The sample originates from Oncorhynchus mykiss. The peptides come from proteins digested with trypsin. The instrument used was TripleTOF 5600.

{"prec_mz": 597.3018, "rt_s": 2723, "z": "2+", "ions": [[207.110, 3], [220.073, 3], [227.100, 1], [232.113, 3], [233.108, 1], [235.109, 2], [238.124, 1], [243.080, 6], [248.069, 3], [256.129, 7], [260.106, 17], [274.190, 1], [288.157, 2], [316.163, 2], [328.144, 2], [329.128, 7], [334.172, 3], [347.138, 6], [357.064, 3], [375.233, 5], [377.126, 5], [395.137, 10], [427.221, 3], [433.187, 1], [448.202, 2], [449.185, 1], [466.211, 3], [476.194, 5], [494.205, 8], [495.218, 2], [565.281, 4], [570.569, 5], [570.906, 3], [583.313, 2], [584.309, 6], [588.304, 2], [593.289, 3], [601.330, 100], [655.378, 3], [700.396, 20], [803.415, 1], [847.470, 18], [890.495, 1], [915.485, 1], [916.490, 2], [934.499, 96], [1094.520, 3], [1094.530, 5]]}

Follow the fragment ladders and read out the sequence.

In neutral form, the 2+ precursor at m/z 597.3018 has a mass of 1192.589 Da.

From a start of water plus a proton (19.018), the y ions read from the C-terminal end:
y2 274.190: +255.172 = possibly R + V (order not shown)
y3 375.233: +101.043 = T
y5 601.330: +226.097 = possibly E + P (order not shown)
y6 700.396: +99.066 = V
y7 847.470: +147.074 = F
y8 934.499: +87.029 = S
y9 1094.530: +160.031 = C(+57.02)
The gap from the last y ion to the whole peptide (MH+) is 99.07, which corresponds to V

b-ion series, N-terminus onward, starting at 1.007 (a proton):
b2 260.106: +259.099 = possibly C(+57.02) + V, or M + Q (order not shown)
b3 347.138: +87.032 = S
b4 494.205: +147.067 = F

The steps fix VC[Carbamidomethyl]SFV<226.097>T<255.172>, where a mass stands for residues that they leave open.

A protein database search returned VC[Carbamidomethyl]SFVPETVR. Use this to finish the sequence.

226.097 Da is PE, whose residues add up to 226.095.
255.172 Da is VR, whose residues add up to 255.170.
The whole peptide comes to 1192.591 Da, against 1192.589 measured.

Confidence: almost certain
Peak assignments: 220.073 -> internal-C[Carbamidomethyl]S-CO | 227.100 -> internal-PE | 232.113 -> a2 | 235.109 -> internal-SF | 248.069 -> internal-C[Carbamidomethyl]S | 260.106 -> b2 | 274.190 -> y2 | 329.128 -> b3-H2O | 347.138 -> b3 | 375.233 -> y3 | 377.126 -> internal-C[Carbamidomethyl]SF-H2O | 395.137 -> internal-C[Carbamidomethyl]SF | 427.221 -> internal-VPET | 466.211 -> a4 | 476.194 -> b4-H2O | 494.205 -> b4 | 583.313 -> y5-H2O | 584.309 -> y5-NH3 | 588.304 -> p-H2O++ | 601.330 -> y5 | 700.396 -> y6 | 847.470 -> y7 | 916.490 -> y8-H2O | 934.499 -> y8 | 1094.530 -> y9